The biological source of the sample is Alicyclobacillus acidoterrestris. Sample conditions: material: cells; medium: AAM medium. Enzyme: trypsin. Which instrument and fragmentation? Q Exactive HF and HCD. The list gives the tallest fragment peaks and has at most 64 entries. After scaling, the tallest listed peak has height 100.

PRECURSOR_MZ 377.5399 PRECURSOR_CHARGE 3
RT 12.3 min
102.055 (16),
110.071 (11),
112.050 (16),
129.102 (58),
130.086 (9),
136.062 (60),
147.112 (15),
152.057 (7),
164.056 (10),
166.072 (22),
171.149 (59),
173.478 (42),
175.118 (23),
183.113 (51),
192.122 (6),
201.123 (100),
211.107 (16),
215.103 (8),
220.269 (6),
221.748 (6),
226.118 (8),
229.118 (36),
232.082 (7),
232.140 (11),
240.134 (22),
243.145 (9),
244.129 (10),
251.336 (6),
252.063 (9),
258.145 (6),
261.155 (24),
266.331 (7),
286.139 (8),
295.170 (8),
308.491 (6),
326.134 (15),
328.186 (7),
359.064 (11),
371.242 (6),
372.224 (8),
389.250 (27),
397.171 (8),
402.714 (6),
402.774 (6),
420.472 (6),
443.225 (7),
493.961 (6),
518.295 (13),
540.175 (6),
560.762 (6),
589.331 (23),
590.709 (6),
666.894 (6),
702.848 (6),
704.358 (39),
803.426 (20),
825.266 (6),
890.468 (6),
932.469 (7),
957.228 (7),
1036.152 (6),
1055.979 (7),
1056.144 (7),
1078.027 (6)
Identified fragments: {"E immonium": 102.055, "y1-H2O": 129.102, "y1-NH3": 130.086, "y1": 147.112, "a2": 171.149, "y2-H2O": 243.145, "y2-NH3": 244.129, "y2": 261.155, "internal-VDA": 286.139, "y5++": 295.170, "b3": 328.186, "y3-H2O": 371.242, "y3-NH3": 372.224, "y3": 389.250, "internal-AEKN": 443.225, "y4": 518.295, "y5": 589.331, "y6": 704.358, "y7": 803.426, "y8": 932.469}
ID: VVEVDAEKNK
Estimated confidence: confident, 99%
Chemical formula: C48H83N13O18
Theoretical neutral mass: 1129.5979 Da
Error: -0.0 ppm
Share of listed intensity explained: 37%
Bond coverage: 8 of 9
Organism: Alicyclobacillus acidoterrestris
Precursor neutral mass: 1129.598 Da
Order not shown by the fragments: none